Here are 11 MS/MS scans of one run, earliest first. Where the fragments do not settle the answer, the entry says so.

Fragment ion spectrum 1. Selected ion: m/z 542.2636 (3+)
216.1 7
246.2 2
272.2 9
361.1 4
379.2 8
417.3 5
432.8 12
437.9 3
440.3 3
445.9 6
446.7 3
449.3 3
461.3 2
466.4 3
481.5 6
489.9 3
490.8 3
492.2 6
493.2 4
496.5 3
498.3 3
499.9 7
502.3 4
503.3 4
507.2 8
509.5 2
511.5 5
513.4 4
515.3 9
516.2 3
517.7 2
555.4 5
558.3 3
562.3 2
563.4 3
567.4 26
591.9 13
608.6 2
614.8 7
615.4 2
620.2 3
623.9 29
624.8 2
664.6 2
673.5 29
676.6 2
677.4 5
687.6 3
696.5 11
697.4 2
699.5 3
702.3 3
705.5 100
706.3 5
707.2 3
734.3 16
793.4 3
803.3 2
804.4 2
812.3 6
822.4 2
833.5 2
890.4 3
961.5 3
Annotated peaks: none made
Best candidate: no peptide assigned
Observed mass: 1623.769 Da

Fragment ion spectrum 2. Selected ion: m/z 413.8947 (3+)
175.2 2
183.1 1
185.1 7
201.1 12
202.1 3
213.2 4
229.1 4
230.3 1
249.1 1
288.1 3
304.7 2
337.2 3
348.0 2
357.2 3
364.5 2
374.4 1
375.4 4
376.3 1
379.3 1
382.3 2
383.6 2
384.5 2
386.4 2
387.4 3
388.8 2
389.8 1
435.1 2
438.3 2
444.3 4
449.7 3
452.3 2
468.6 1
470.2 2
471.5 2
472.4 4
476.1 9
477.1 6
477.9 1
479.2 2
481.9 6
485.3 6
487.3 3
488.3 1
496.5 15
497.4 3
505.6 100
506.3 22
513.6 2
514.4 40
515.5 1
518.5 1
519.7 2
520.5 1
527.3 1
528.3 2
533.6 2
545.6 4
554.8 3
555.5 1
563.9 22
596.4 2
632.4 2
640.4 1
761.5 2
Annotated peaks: 288.1 [y2] | 444.3 [y3] | 545.6 [y4] | 632.4 [y5] | 761.5 [y6] | 514.4 [y8^2] | 563.9 [y9^2] | 213.2 [b2] | 479.2 [b4] | 505.6 [y8-18^2] | 185.1 [a2]
Best candidate: LVEHESTK(+27.99)LR [likely] / LVEHEST(+27.99)KLR [unlikely]
The peaks do not settle the modification site.
Observed mass: 1238.662 Da

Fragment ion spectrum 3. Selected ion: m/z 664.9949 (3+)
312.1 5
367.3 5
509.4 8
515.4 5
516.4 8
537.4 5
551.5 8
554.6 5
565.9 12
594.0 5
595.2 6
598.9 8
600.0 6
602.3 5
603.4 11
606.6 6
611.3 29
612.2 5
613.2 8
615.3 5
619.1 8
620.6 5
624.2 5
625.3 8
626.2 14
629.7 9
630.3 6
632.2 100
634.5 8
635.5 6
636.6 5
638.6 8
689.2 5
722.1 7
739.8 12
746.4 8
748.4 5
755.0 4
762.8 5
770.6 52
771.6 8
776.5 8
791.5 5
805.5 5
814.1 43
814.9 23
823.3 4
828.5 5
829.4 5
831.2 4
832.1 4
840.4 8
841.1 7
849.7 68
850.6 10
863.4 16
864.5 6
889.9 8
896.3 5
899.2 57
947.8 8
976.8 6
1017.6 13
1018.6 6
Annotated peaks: 515.4 [y5] | 602.3 [y6] | 776.5 [y8] | 863.4 [y9] | 722.1 [y14^2] | 770.6 [y15^2] | 814.1 [y16^2] | 849.7 [y17^2] | 899.2 [y18^2] | 632.2 [y19^3] | 367.3 [b4] | 551.5 [b6] | 638.6 [b7] | 1017.6 [b10] | 509.4 [b10^2] | 565.9 [b11^2] | 739.8 [b15^2] | 864.5 [y9+i] | 1018.6 [b10+i]
Best candidate: VPVASPSAH(+57.02)NISSSSGAPDR [likely]
Observed mass: 1991.963 Da

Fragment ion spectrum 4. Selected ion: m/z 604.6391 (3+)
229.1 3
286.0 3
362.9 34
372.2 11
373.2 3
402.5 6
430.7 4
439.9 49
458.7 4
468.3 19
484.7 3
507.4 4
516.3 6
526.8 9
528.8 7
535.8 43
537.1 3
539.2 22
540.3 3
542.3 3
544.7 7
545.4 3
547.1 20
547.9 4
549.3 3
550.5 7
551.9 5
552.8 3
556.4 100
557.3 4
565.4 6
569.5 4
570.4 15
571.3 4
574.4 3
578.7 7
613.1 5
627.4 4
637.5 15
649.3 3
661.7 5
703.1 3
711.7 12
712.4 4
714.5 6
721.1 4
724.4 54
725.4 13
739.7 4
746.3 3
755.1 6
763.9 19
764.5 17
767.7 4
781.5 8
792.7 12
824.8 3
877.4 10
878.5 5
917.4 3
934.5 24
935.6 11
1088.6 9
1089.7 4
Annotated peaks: 372.2 [y4] | 570.4 [y6] | 627.4 [y7] | 724.4 [y8] | 362.9 [y8^2] | 781.5 [y9] | 439.9 [y10^2] | 637.5 [y15^2] | 763.9 [y17^2] | 792.7 [y18^2] | 229.1 [b2] | 539.2 [b5] | 877.4 [b9] | 934.5 [b10] | 516.3 [b11^2] | 1088.6 [b12] | 721.1 [b16^2] | 535.8 [b12-18^2] | 373.2 [y4+i] | 571.3 [y6+i] | 725.4 [y8+i] | 1089.7 [b12+i]
Best candidate: (+27.99)-EAGPRPPGSGPGPGPTPGAK [probable]
Modified residues: formylation on the N-terminus; Backbone bonds with an ion: 10 of 19; Observed mass: 1810.895 Da

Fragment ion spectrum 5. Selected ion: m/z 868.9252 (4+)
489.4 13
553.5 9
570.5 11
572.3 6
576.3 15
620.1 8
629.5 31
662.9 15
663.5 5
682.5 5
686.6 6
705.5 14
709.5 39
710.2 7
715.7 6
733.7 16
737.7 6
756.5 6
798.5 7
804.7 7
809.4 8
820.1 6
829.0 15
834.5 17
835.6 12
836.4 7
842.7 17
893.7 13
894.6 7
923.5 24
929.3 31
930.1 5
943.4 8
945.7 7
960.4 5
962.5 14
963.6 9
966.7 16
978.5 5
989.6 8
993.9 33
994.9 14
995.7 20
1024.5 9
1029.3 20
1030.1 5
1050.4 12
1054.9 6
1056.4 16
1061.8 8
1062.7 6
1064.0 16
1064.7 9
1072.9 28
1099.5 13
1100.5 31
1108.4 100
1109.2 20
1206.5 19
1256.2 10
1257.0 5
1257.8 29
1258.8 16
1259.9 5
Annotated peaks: 489.4 [y4] | 576.3 [y5] | 705.5 [y6] | 834.5 [y7] | 962.5 [y8] | 1257.8 [y11] | 629.5 [y11^2] | 993.9 [b18^2] | 1108.4 [b21^2] | 1256.2 [b24^2] | 966.7 [b27^3] | 995.7 [b28^3] | 929.3 [b17^2 or y25^3] | 835.6 [y7+i] | 963.6 [y8+i] | 1258.8 [y11+i]
Best candidate: RGTVEGSVQ(+0.98)EVQEEKEAEASAPVVQEESSINR [likely] / RGTVEGSVQEVQ(+0.98)EEKEAEASAPVVQEESSINR [unlikely]
The peaks do not settle the modification site.
Observed mass: 3471.672 Da

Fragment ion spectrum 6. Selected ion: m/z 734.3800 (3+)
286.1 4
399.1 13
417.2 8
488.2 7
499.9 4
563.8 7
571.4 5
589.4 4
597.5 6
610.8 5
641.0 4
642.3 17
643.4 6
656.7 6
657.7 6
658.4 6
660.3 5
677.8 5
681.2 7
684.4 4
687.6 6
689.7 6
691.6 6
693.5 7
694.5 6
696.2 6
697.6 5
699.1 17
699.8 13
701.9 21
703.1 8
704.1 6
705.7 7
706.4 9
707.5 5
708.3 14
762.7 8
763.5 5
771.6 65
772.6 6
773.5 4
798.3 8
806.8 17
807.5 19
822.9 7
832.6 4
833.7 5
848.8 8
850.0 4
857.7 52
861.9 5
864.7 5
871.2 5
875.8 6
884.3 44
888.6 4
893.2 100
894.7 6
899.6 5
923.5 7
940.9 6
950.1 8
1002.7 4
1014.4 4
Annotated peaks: 884.3 [y8] | 563.8 [y12^2] | 771.6 [y16^2] | 806.8 [y17^2] | 857.7 [y18^2] | 893.2 [y19^2] | 417.2 [b4] | 488.2 [b5] | 589.4 [b6] | 660.3 [b7] | 923.5 [y9-18] | 642.3 [b7-18] | 399.1 [b4-18 or y7^2] | 706.4 [y15-17^2 or y15-18^2] | 798.3 [y17-18^2 or y17-17^2] | 848.8 [y18-18^2 or y18-17^2] | 643.4 [b7-18+i]
Best candidate: (+27.99)-TSSIATALNTSGAGGSRPAQAVR [likely]
Observed mass: 2200.118 Da

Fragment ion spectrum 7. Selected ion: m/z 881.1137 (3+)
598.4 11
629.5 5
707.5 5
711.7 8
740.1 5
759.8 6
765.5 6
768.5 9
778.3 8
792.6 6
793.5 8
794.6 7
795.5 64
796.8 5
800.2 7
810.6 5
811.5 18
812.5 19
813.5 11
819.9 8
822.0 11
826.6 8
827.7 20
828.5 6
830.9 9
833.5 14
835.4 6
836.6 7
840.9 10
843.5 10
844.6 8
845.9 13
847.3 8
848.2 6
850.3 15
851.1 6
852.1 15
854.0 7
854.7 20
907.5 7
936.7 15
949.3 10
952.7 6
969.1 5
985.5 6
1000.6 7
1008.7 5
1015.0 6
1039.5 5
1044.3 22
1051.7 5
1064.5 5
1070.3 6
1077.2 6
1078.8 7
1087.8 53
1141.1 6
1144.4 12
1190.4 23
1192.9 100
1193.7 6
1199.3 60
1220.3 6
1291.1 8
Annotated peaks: 836.6 [y15^2] | 936.7 [y17^2] | 1000.6 [y18^2] | 1044.3 [y19^2] | 1087.8 [y20^2] | 1144.4 [y21^2] | 1192.9 [y22^2] | 795.5 [y22^3] | 833.5 [y23^3] | 778.3 [b15^2] | 1199.3 [b23^2]
Best candidate: AANPISSQEAENADRTLSNNITVPK with an M+1 precursor [probable]
Modified residues: none; Backbone bonds with an ion: 10 of 24; Source protein: Transient receptor potential cation channel subfamily M member 3 (Trpm3, J9SQF3); Organism: Mus musculus; Observed mass: 2640.319 Da (M+1 peak)

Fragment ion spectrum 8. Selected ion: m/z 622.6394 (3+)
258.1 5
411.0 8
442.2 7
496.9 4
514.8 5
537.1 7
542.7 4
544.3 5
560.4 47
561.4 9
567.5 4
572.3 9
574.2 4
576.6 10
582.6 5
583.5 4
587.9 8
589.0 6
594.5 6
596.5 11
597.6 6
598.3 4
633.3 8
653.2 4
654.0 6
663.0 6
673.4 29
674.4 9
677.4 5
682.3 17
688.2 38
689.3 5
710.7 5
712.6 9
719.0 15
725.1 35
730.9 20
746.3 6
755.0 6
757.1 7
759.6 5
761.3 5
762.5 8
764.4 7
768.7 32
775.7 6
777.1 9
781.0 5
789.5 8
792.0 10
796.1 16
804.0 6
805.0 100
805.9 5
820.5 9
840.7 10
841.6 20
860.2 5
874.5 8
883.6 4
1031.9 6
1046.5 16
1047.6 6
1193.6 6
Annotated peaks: 560.4 [y5] | 673.4 [y6] | 820.5 [y7] | 411.0 [y7^2] | 496.9 [y9^2] | 688.2 [y13^2] | 805.0 [y15^2] | 840.7 [y16^2] | 258.1 [b3] | 761.3 [b8] | 874.5 [b9] | 1046.5 [b11] | 1193.6 [b12] | 654.0 [b13^2] | 775.7 [b15^2] | 804.0 [b16^2] | 796.1 [y15-18^2] | 572.3 [b6-17] | 674.4 [y6+i] | 1047.6 [b11+i]
Best candidate: (+27.99)-SAAPHPGDIGDFINEGLK [likely] / S(+27.99)AAPHPGDIGDFINEGLK [unlikely]
The peaks do not settle the modification site.
Observed mass: 1864.896 Da

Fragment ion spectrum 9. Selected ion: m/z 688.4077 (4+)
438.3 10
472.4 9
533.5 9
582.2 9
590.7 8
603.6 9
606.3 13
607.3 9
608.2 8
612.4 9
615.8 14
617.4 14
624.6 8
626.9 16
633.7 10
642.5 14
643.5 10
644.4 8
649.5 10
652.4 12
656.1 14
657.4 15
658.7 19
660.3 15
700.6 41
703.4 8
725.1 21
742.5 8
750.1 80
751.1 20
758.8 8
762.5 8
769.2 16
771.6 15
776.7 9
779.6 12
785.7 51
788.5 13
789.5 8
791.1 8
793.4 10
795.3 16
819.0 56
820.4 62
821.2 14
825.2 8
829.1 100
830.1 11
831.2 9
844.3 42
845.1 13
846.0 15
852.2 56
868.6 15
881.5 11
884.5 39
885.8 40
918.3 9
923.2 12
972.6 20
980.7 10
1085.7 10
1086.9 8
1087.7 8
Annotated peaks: 472.4 [y4] | 642.5 [y6] | 771.6 [y7] | 972.6 [y10] | 1085.7 [y11] | 700.6 [y14^2] | 750.1 [y15^2] | 785.7 [y16^2] | 829.1 [y17^2] | 885.8 [y18^2] | 742.5 [y22^3] | 819.0 [y25^3] | 852.2 [y26^3] | 884.5 [y27^3] | 438.3 [b5] | 881.5 [b9] | 980.7 [b10] | 769.2 [b16^2] | 918.3 [b19^2] | 1086.9 [y11+i]
Best candidate: VPVAASVKEVISAVADKLGSGEGLIIVK with an M+1 precursor [confident]
Modified residues: none; Backbone bonds with an ion: 18 of 27; Observed mass: 2749.602 Da (M+1 peak)

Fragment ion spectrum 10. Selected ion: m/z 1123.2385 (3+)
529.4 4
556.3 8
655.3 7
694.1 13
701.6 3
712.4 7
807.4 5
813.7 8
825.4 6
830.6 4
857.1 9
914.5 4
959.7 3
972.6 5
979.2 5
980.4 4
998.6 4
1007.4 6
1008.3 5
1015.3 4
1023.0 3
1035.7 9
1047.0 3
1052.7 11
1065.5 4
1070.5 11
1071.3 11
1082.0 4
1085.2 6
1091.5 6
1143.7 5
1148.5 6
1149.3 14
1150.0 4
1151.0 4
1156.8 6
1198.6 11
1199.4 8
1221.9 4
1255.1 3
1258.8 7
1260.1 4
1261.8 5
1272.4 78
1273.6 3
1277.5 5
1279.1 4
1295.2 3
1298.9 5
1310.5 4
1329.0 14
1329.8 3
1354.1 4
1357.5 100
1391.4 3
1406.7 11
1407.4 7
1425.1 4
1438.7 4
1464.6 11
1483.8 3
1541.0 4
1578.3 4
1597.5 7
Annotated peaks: 529.4 [y4] | 701.6 [y6] | 830.6 [y7] | 959.7 [y8] | 1258.8 [y11] | 694.1 [y12^2] | 857.1 [y16^2] | 914.5 [y17^2] | 979.2 [y18^2] | 1035.7 [y19^2] | 1085.2 [y20^2] | 1149.3 [y22^2] | 1198.6 [y23^2] | 1272.4 [y24^2] | 1329.0 [y25^2] | 1357.5 [y26^2] | 1406.7 [y27^2] | 1464.6 [y28^2] | 1578.3 [y31^2] | 1052.7 [y31^3] | 556.3 [b6] | 655.3 [b7] | 712.4 [b8] | 825.4 [b9] | 972.6 [b10] | 1071.3 [b11] | 1597.5 [b32^2] | 807.4 [b9-18]
Best candidate: (+27.99)-LAGGNDVGIFVAGVLEDSPAAKEGLEEGDQILR [probable]
Modified residues: formylation on the N-terminus; Backbone bonds with an ion: 20 of 32; Observed mass: 3366.694 Da

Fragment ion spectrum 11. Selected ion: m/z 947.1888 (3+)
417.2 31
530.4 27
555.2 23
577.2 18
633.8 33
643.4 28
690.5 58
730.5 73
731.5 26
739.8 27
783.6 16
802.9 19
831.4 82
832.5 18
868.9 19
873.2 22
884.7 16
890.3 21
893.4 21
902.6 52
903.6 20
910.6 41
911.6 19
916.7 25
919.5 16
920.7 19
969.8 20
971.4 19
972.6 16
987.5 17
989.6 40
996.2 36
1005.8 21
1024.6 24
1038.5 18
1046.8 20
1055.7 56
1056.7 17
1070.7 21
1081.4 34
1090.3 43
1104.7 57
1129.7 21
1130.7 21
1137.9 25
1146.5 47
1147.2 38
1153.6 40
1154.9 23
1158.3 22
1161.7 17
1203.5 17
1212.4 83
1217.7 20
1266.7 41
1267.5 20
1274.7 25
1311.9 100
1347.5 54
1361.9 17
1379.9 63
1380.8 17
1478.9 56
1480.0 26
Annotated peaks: 417.2 [y4] | 530.4 [y5] | 643.4 [y6] | 730.5 [y7] | 831.4 [y8] | 902.6 [y9] | 989.6 [y10] | 1104.7 [y11] | 1217.7 [y12] | 1274.7 [y13] | 555.2 [b5] | 910.6 [b8] | 1024.6 [b10] | 1153.6 [b11] | 1266.7 [b12] | 633.8 [b12^2] | 1379.9 [b13] | 690.5 [b13^2] | 1478.9 [b14] | 783.6 [b15^2] | 969.8 [b19^2] | 1055.7 [b21^2] | 1212.4 [b24^2] | 1311.9 [b26^2] | 1347.5 [b27^2] | 893.4 [b8-17] | 996.2 [b20-18^2] | 1046.8 [b21-18^2] | 1090.3 [b22-18^2] | 731.5 [y7+i] | 832.5 [y8+i] | 903.6 [y9+i] | 911.6 [b8+i] | 1267.5 [b12+i] | 1380.8 [b13+i] | 1480.0 [b14+i]
Best candidate: (+27.99)-VKAEVQNLGGELIVSGLDSATSLIQAAK [unlikely] / VK(+27.99)AEVQNLGGELIVSGLDSATSLIQAAK [unlikely]
The peaks do not settle the modification site.
Observed mass: 2838.545 Da

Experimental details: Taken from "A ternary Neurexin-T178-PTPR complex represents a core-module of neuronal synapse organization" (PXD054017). The study covers Mus musculus and Rattus norvegicus. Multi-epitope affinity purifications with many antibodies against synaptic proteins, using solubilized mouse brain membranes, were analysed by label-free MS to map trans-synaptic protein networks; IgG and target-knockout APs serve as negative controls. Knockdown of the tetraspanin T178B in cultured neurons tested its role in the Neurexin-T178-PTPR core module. Brain or neuron membrane fractions solubilized in CL-91, affinity-purified, run briefly on SDS-PAGE, lanes cut in two sections, in-gel trypsin digest; nanoLC C18, acetic acid/acetonitrile gradient, Orbitrap Elite (CID top10) or Q Exactive HF-X (HCD top25), positive mode. The sample: material: brain membrane fraction; treatment: affinity purification with anti-RTN4R; method: Orbitrap Elite, CID top10. Proteolysis was carried out with trypsin. Fragment tolerance: 0.5 m/z.